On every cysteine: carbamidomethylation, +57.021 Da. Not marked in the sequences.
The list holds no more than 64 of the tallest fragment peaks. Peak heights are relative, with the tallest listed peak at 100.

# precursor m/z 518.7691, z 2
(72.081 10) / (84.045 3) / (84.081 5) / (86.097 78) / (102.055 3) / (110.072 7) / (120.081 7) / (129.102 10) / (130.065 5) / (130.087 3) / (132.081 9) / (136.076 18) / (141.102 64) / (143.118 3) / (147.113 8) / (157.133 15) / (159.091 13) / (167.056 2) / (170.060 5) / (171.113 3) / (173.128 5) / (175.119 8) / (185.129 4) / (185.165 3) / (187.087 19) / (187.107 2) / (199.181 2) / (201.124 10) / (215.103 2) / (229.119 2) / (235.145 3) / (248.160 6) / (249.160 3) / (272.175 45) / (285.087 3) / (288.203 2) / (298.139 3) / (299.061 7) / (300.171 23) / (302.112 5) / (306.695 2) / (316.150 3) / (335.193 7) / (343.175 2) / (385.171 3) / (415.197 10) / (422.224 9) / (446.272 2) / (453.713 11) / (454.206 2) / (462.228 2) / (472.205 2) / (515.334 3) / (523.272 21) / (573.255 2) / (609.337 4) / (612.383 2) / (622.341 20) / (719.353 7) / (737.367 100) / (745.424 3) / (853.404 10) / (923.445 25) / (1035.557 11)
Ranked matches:
* LWDVTSSTK, probability 99%
Modifications: none
Chemical formula: C46H73N11O16
Theoretical neutral mass: 1035.5237 Da
Error: -0.0 ppm
Bond coverage: 8 of 8
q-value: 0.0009
Neutral mass: 1035.524 Da
Stretches of unproven order: none
Peak labels: 147.113 (y1 +K); 248.160 (y2 +T); 335.193 (y3 +S); 422.224 (y4 +S); 523.272 (y5 +T); 622.341 (y6 +V); 737.367 (y7 +D); 923.445 (y8 +W); 462.228 (y8 2+); 300.171 (b2 +LW); 415.197 (b3 +D); 129.102 (y1-H2O); 130.087 (y1-NH3); 719.353 (y7-H2O); 453.713 (y8-NH3 2+); 272.175 (a2); 173.128 (int VT-CO); 187.107 (int DV-CO); 201.124 (int VT); 215.103 (int DV); 298.139 (int DVT-H2O); 302.112 (int WD); 316.150 (int DVT); 72.081 (Imm-V); 84.081 (Imm-K-NH3); 86.097 (Imm-L/I); 159.091 (Imm-W)

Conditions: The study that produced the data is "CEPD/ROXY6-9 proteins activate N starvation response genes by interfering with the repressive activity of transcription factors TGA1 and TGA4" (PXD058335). Sample: Arabidopsis thaliana. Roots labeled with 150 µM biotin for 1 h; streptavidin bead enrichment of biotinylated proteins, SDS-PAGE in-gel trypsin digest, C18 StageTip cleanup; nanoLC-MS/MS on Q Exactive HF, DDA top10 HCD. The proteins underwent trypsin digestion. Mass spectrometer used: Q Exactive HF. The software merged each recognised isotope cluster into one peak at charge 1.